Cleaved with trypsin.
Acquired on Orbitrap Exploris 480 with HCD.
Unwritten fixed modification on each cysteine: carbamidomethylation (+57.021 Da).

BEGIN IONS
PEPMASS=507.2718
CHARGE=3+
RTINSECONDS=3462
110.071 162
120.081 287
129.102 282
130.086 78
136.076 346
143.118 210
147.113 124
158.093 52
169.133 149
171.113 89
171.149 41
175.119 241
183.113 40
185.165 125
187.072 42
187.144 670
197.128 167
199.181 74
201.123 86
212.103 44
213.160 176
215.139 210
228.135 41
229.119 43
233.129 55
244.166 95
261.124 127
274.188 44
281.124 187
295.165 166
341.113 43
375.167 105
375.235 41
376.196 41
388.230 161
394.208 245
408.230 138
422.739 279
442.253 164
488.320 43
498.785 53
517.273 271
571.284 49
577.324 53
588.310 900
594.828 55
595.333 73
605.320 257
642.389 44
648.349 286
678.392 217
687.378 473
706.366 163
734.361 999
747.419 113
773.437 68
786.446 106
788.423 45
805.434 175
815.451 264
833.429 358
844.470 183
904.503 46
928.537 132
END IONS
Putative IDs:
* RWVYEVVAENVR	0.99
Modifications: none | Chemical formula: C69H106N20O19 | Share of listed intensity explained: 43% | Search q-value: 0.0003
Peak identities: 136.076 imm. Y, 158.093 y1-NH3, 175.119 y1, 274.188 y2, 388.230 y3, 442.253 b3, 517.273 y4, 571.284 y5-NH3, 577.324 a4, 588.310 y5, 605.320 b4, 687.378 y6, 706.366 a5, 734.361 b5, 786.446 y7, 805.434 a6, 833.429 b6